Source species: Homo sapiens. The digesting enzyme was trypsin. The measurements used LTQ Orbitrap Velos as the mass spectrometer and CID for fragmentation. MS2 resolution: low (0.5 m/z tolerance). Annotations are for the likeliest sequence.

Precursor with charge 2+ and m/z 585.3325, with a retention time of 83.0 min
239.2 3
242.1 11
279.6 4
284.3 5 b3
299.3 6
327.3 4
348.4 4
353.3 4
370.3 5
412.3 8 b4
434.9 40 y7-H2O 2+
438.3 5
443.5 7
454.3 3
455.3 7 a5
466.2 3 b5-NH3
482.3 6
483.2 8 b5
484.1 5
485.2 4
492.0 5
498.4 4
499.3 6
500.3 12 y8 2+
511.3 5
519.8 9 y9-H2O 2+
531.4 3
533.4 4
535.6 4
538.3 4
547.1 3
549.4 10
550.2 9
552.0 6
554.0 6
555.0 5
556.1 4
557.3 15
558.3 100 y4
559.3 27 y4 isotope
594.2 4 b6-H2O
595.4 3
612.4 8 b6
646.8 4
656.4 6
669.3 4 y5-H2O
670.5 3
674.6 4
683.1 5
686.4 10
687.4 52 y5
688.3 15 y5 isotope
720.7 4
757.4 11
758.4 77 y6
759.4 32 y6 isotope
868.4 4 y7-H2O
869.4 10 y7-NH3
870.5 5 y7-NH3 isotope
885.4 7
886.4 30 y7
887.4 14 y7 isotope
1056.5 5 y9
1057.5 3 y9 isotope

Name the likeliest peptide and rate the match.
LGIQAEPLYR[Label:13C(6)15N(4)] (confidence 99%)

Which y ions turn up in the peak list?
y4, y5, y6, y7, y8 and y9.